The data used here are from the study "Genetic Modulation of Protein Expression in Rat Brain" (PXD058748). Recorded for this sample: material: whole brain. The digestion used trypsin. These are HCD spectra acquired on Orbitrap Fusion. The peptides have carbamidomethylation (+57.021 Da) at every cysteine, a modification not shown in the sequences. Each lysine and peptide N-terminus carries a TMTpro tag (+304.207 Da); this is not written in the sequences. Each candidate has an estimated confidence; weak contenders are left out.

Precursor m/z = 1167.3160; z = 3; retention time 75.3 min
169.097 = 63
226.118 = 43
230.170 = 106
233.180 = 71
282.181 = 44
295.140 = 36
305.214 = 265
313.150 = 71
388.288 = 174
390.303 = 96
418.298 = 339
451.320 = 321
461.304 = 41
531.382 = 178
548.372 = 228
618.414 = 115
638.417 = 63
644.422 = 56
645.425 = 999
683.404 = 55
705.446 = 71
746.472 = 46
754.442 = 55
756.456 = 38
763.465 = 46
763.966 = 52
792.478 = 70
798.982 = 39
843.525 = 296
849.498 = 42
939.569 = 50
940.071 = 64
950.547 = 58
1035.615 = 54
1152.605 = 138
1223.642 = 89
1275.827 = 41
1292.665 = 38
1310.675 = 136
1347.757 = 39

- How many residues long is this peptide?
  27 residues long.

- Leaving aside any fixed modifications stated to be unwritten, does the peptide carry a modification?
  None to report.

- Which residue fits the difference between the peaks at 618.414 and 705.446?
  The observed gap, 87.032, agrees with the residue mass of serine (S), 87.032.

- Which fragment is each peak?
  645.425,y3
418.298,b1
451.320,y1
843.525,y5
305.214,cleaved tag
548.372,y2
531.382,b2
1152.605,b9
1310.675,b11
618.414,b3
390.303,a1
1223.642,b10
705.446,b4
313.150,internal SPAG
792.478,b5
940.071,y12++ M+1
638.417,y6++
169.097,internal PA
950.547,b7
754.442,internal ASYK
683.404,internal SYK
763.966,y8++ M+1
939.569,y12++
746.472,y4
763.465,y8++
282.181,internal PAL
226.118,internal PAG
849.498,b6
1275.827,y6
798.982,y9++
1292.665,b11-H2O

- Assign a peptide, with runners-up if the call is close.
  * LLSSSGTSDASPAGSPALASYKPTPPK (almost certain, 99%)

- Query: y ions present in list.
  y1, y2, y3, y4, y5, y6, y8, y9 and y12.

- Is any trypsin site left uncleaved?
  The peptide contains none.

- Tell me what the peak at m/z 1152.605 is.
  The signal at m/z 1152.605 corresponds to b9, namely the first 9 residues (LLSSSGTSD), charge 1+.

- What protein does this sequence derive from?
  Coiled-coil domain containing 92 (Ccdc92, A0ABK0LGU1), residues 152 to 178.